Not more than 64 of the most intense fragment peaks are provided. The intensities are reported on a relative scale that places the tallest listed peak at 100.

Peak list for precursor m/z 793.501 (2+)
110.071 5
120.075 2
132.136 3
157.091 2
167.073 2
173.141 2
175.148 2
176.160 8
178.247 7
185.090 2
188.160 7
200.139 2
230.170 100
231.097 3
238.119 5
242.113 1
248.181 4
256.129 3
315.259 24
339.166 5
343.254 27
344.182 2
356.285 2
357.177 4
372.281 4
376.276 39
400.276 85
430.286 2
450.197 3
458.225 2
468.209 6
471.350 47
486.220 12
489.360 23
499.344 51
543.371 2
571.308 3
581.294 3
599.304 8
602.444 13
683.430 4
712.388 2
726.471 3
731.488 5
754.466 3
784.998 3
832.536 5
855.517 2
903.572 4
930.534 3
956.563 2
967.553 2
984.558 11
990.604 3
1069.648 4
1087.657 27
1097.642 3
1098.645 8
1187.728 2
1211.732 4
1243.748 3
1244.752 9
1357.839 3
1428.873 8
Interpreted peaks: int. PS = 185.090, intact tag = 230.170, int. TE = 231.097, int. PSA-H2O = 238.119, int. PSA = 256.129, a1 = 315.259, b1 = 343.254, int. TEI = 344.182, int. PSAT = 357.177, a2 = 372.281, y1 = 376.276, b2 = 400.276, a3 = 471.350, int. PSATE = 486.220, y2 = 489.360, b3 = 499.344, int. PSATEI = 599.304, y3 = 602.444, b5 = 683.430, a6 = 726.471, y4 = 731.488, b6 = 754.466, y5 = 832.536, b7 = 855.517, y6 = 903.572, a8 = 956.563, b8 = 984.558, y7 = 990.604, y8-H2O = 1069.648, y8 = 1087.657, b9 = 1097.642, y10 = 1243.748
Likeliest peptide: (tmt)-IGVPSATEIIK(tmt) (confidence 0.99)
Modified residues: a TMT 6/10/11-plex tag on the N-terminus and a TMT 6/10/11-plex tag on K11; Bond coverage: 10 of 10; Species: Homo sapiens; Measured neutral mass: 1584.987 Da

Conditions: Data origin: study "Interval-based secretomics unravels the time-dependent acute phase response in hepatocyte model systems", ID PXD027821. Sample organism: Homo sapiens. Conditions of this sample: material: secretome (cell culture supernatant). For digestion, trypsin was used. Data were collected on Q Exactive.